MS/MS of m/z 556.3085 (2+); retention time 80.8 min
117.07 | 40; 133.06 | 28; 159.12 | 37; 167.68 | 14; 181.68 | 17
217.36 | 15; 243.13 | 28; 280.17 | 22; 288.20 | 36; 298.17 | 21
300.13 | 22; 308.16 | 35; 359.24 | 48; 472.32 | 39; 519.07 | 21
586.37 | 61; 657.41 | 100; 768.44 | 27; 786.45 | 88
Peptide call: [-17.0265]-QTIEANLALR
Assignment confidence: 99%
Chemical formula: C48H82N14O16
Explained intensity: 69%
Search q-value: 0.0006
Protein: ATP synthase epsilon chain, chloroplastic (atpE, P09468)
Taxon: Arabidopsis thaliana
Labelled peaks: y2 (288.20); y3 (359.24); y4 (472.32); y5 (586.37); y6 (657.41); y7 (786.45); y7-H2O (768.44); b3-H2O (308.16); a3 (298.17); internal-IE (243.13)

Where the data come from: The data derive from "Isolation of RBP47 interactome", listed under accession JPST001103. The analysed material came from Arabidopsis thaliana. Sample details: material: leaf; extract: anti-GFP immunoprecipitate, on-bead tryptic digest. Enzyme: trypsin. The instrument used was LTQ Orbitrap.